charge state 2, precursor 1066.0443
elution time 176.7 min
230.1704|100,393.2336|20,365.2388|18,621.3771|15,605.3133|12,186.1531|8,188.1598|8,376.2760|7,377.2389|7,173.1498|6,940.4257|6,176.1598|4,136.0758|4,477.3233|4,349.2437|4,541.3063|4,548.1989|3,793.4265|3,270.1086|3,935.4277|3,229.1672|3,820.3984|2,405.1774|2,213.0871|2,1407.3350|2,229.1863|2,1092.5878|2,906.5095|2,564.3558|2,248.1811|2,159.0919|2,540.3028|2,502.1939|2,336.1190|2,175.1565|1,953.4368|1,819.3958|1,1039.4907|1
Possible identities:
1. [TMT6plex]-YPDGYDVWLGDGSTK[TMT6plex] (prob. 99%)
PTMs: a TMT 6/10/11-plex tag on the N-terminus and a TMT 6/10/11-plex tag on K15
Intensity explained: 76%
Bond coverage: 10 of 14
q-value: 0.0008
Neutral mass: 2130.074 Da
Matched peaks:
230.1704|100 <intact tag>,393.2336|20 <b1>,365.2388|18 <a1>,621.3771|15 <y4>,605.3133|12 <b3>,186.1531|8 <?>,188.1598|8 <?>,376.2760|7 <y1>,377.2389|7 <?>,173.1498|6 <?>,940.4257|6 <b6>,176.1598|4 <?>,136.0758|4 <imm. Y>,477.3233|4 <y2>,349.2437|4 <?>,541.3063|4 <?>,548.1989|3 <internal-PDGYD>,793.4265|3 <y6>,270.1086|3 <internal-PDG>,935.4277|3 <?>,229.1672|3 <?>,820.3984|2 <?>,405.1774|2 <?>,213.0871|2 <?>,1407.3350|2 <?>,229.1863|2 <?>,1092.5878|2 <y8>,906.5095|2 <y7>,564.3558|2 <y3>,248.1811|2 <?>,159.0919|2 <imm. W>,540.3028|2 <?>,502.1939|2 <?>,336.1190|2 <internal-DGY>,175.1565|1 <?>,953.4368|1 <?>,819.3958|1 <?>,1039.4907|1 <b7>

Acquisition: The sample was taken from Emiliania huxleyi. Peptides were produced with trypsin as the protease. Fragmentation by HCD; spectra measured on Q Exactive HF.